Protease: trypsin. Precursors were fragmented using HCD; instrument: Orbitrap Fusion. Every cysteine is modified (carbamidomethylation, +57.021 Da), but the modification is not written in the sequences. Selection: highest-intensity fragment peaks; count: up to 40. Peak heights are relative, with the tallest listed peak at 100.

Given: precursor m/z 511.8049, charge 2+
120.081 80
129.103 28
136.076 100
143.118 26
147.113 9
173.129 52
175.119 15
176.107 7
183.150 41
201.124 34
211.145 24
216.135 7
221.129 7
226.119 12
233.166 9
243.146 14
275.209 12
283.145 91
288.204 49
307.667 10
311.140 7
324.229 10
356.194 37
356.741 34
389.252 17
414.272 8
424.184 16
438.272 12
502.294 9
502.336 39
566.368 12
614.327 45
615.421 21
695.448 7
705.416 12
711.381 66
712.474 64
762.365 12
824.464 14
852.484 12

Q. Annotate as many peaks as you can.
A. y1 = 147.11, y2 = 275.21, y3 = 389.25, y4 = 502.34, y5 = 615.42, y6 = 712.47, y6^2 = 356.74, b2 = 311.14, y1-H2O = 129.10, y6-NH3 = 695.45, a2 = 283.15, internal-PI-CO = 183.15, internal-PI = 211.15, internal-NK = 243.15, internal-PIL = 324.23, internal-PILN = 438.27, internal-PILNK = 566.37, Imm-F = 120.08, Imm-Y = 136.08

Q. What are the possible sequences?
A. YFPILNKK (near certain, 99%)

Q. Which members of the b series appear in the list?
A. b2.